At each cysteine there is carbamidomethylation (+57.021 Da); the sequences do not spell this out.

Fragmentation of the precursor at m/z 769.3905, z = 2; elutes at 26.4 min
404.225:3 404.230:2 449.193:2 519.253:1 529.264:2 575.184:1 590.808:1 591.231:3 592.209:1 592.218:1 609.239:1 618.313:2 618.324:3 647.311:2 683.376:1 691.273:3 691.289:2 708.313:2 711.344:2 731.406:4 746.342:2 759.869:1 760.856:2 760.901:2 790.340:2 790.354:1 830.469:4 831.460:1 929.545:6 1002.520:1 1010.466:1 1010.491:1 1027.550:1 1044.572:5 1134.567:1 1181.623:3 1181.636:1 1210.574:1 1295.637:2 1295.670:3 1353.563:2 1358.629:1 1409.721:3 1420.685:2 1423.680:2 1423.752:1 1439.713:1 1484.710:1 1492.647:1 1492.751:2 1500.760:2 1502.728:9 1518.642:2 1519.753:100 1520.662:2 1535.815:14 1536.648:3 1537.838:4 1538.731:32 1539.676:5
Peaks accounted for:
y4	404.225
y5	519.253
b5-H2O	591.231
b5-NH3	592.209
b5	609.239
b11 2+	618.313
y6	618.324
b6-NH3	691.273
b6	708.313
y7	731.406
b7-NH3	790.354
y8	830.469
y9	929.545
b9-NH3	1002.520
y10-NH3	1027.550
y10	1044.572
b10	1134.567
y11	1181.623
y12	1295.670
y13	1409.721
Best hit: QNNHDVVIVDTAGR 99%
Elemental formula: C63H104N22O23
Precursor error: +1.3 ppm
Bond coverage: 11 of 13
From protein: Signal recognition particle protein (ffh, A0A3M7L6I7)
Residues: 180-193
Organism: Chryseobacterium nematophagum
Precursor neutral mass: 1536.766 Da

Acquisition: The sample under study is from Chryseobacterium nematophagum. Enzymatic digestion was performed using trypsin. Instrument: timsTOF HT.